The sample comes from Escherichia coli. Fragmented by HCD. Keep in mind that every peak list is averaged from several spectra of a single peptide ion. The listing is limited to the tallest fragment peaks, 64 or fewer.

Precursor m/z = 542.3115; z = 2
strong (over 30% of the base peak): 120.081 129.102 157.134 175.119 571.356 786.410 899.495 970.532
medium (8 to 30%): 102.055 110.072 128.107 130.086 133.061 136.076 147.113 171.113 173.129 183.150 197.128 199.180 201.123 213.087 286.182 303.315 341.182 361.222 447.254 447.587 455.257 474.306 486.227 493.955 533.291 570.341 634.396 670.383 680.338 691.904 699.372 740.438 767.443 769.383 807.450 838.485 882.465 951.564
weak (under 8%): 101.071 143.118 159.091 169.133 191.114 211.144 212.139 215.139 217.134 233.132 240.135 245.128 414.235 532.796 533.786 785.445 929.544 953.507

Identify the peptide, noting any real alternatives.
IAISERPALN [secure]

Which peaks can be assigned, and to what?
102.055 is imm E, 133.061 is y1, 157.134 is a2, 173.129 is internal IS-CO, 201.123 is internal IS, 414.235 is y4, 570.341 is y5, 670.383 is b6, 767.443 is b7, 769.383 is y7-NH3, 786.410 is y7, 838.485 is b8, 882.465 is y8-NH3, 899.495 is y8, 951.564 is b9, 953.507 is y9-NH3, 970.532 is y9

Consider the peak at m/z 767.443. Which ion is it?
Peak at m/z 767.443, assigned b7: the first 7 residues (IAISERP), charge 1+.

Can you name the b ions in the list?
b6, b7, b8 and b9.

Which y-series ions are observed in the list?
y1, y4, y5, y7, y8 and y9.

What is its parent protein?
Small heat shock protein IbpB (ibpB, P0C058), residues 132 to 141.